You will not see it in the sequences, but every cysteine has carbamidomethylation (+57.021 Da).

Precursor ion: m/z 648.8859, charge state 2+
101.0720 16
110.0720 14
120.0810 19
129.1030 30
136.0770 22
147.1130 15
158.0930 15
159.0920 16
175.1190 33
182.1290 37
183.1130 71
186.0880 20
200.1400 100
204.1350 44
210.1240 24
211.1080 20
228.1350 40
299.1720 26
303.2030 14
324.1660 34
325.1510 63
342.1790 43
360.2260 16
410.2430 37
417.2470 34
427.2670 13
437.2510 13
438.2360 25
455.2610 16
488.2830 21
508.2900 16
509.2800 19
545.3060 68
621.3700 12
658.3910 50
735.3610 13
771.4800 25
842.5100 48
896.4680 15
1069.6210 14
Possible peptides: {"QVNIAIIGAGGVGK": "99%"}
Chemical formula: C57H101N17O17
Calculated monoisotopic mass: 1295.7561 Da
Error: +0.9 ppm
Share of listed intensity explained: 74%
Protein: Homoserine dehydrogenase (NCU03935, Q7RZC2)
Protein positions: 6-19
Protein's organism: Neurospora crassa
Annotation: 101.0720: a1; 129.1030: y1-H2O; 147.1130: y1; 186.0880: internal-GAG; 200.1400: a2; 204.1350: y2; 210.1240: b2-H2O; 211.1080: b2-NH3; 228.1350: b2; 299.1720: internal-NIA; 303.2030: y3; 324.1660: b3-H2O; 325.1510: b3-NH3; 342.1790: b3; 360.2260: y4; 417.2470: y5; 427.2670: a4; 437.2510: b4-H2O; 438.2360: b4-NH3; 455.2610: b4; 488.2830: y6; 508.2900: b5-H2O; 509.2800: b5-NH3; 545.3060: y7; 621.3700: b6-H2O; 658.3910: y8; 771.4800: y9; 842.5100: y10

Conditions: The sample is from Neurospora crassa. The proteins were cleaved with trypsin. Mass spectrometer: Q Exactive.